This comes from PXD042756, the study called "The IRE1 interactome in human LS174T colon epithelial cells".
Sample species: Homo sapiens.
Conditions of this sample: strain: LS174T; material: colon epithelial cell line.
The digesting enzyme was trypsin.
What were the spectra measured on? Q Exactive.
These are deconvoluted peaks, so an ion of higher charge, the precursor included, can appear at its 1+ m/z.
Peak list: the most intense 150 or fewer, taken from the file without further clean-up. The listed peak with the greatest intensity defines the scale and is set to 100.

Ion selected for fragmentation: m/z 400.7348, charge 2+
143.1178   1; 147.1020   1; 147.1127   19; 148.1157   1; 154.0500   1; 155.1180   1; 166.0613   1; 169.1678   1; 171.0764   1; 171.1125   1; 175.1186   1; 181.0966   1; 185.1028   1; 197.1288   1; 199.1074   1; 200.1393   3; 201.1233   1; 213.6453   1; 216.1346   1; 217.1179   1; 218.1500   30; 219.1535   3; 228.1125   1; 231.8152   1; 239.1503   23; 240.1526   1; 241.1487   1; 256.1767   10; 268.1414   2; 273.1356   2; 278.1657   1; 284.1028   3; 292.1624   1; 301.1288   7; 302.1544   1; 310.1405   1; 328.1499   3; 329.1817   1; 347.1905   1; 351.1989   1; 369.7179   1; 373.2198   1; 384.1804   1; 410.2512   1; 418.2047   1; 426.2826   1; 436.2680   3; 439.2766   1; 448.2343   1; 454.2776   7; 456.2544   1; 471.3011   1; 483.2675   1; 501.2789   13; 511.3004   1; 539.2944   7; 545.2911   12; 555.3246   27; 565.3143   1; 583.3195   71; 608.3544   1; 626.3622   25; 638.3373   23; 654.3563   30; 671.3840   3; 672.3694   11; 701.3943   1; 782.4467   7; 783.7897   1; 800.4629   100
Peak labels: 147.1127 = y1 | 218.1500 = y2 | 347.1905 = y3 | 545.2911 = y5 | 701.3943 = y6 | 351.1989 = y6^2+ | 256.1767 = b2 | 454.2776 = b4 | 583.3195 = b5 | 292.1624 = b5^2+ | 654.3563 = b6 | 200.1393 = y2-18 | 201.1233 = y2-17 | 329.1817 = y3-18 | 239.1503 = b2-17 | 436.2680 = b4-18 | 565.3143 = b5-18 | 426.2826 = a4 | 555.3246 = a5 | 626.3622 = a6 | 800.4629 = precursor | 171.1125 = int. PT-28 | 181.0966 = int. PT-18 | 199.1074 = int. PT | 310.1405 = int. PTE-18 | 328.1499 = int. PTE | 148.1157 = y1 iso1 | 219.1535 = y2 iso1 | 240.1526 = b2-17 iso1
Best match: VRPTEAK
Confidence: very likely
Formula: C34H61N11O11; Calculated mass: 799.4552 Da; Precursor mass error: -0.2 ppm; Share of listed intensity explained: 79%; Backbone bonds with an ion: 5 of 6; Protein: ATP-dependent RNA helicase DHX15 (DHX15, O43143); Species: Homo sapiens; Cleavage: one end was not made by the enzyme; Order not fixed by the main ion series: P3-T4